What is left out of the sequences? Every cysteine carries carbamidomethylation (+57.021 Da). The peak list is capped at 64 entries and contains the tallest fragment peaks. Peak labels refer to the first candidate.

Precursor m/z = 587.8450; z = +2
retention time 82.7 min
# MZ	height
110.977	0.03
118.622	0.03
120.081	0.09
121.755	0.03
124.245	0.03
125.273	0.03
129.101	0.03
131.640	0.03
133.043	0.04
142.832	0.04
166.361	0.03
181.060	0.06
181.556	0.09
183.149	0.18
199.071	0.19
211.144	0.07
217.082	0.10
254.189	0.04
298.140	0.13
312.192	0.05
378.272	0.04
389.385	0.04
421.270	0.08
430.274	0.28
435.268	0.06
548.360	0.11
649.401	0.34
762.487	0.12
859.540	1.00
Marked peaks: 120.081 is immonium F | 183.149 is int. PL-CO | 199.071 is b2-H2O | 211.144 is int. PL | 217.082 is b2 | 298.140 is b3-H2O | 312.192 is int. PLT | 421.270 is y7-H2O++ | 430.274 is y7++ | 435.268 is y3 | 548.360 is y4 | 649.401 is y5 | 762.487 is y6 | 859.540 is y7
Peptide: ESVPLTLFLR - near certain
Modifications: none
Formula: C55H91N13O15
Error: -0.3 ppm
Share of listed intensity explained: 83%
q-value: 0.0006
Precursor neutral mass: 1173.675 Da
Order taken from the database: E1-S2, F8-R10

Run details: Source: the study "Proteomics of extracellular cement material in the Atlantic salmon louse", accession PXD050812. Species of origin: Lepeophtheirus salmonis. Recorded for this sample: material: cement (egg string material); time: adult female; extract: SDS-PAGE gel band at 100 kDa. Proteins were cut into peptides with trypsin. How were the spectra acquired? On Orbitrap Eclipse, using HCD.